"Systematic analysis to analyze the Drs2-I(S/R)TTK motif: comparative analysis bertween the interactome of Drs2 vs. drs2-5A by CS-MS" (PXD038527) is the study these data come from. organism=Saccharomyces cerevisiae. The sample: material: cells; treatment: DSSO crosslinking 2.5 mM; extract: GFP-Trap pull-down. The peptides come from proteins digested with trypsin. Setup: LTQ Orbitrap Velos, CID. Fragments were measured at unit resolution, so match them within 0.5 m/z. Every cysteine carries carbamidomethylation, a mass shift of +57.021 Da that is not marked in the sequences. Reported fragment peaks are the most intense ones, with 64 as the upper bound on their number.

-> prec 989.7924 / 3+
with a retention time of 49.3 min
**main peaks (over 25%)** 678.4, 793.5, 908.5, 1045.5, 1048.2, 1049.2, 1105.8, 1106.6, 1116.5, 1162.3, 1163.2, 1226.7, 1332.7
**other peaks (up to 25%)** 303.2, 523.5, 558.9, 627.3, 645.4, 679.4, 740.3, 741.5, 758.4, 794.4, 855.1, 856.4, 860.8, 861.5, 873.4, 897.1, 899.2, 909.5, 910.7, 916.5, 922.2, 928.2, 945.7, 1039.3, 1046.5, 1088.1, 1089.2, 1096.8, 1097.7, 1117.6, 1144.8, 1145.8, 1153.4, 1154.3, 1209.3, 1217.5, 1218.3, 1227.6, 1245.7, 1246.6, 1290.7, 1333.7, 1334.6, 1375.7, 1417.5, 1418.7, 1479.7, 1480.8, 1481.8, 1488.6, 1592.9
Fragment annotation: 303.2: y2+ +KR; 678.4: y5+ +FVE; 793.5: y6+ +D; 908.5: y7+ +D; 1045.5: y8+ +H; 523.5: y8++; 1116.5: y9+ +A; 558.9: y9++; 1245.7: y10+ +E; 1332.7: y11+ +S; 1479.7: y12+ +F; 1592.9: y13+ +I; 861.5: y14++ +E; 897.1: y15++ +A; 1048.2: y18++ +NST; 1105.8: y19++ +N[Deamidated]; 1162.3: y20++ +L; 1226.7: y21++ +E; 1290.7: y22++ +K; 899.2: y23+++ +D; 928.2: y24+++ +S; 645.4: b6+; 758.4: b7+ +L; 873.4: b8+ +N[Deamidated]; 1375.7: b13+; 1488.6: b14+ +I; 1088.1: b20++; 1145.8: b21++ +D; 627.3: b6-H2O+; 741.5: b7-NH3+; 856.4: b8-NH3+; 679.4: y5+ isotope; 794.4: y6+ isotope; 909.5: y7+ isotope; 1117.6: y9+ isotope; 1333.7: y11+ isotope; 1480.8: y12+ isotope
Candidate peptides:
#1 ANSDKELN[Deamidated]NSTAEIFSEAHDDFVEKR: 95%
Modified residues: deamidation on N8 | Formula: C125H191N35O49 | Error: +0.8 ppm | Intensity explained: 69% | Neutral mass: 2966.355 Da | Residues the ladder does not order: A1-N2, N9-T11, F22-E24, K25-R26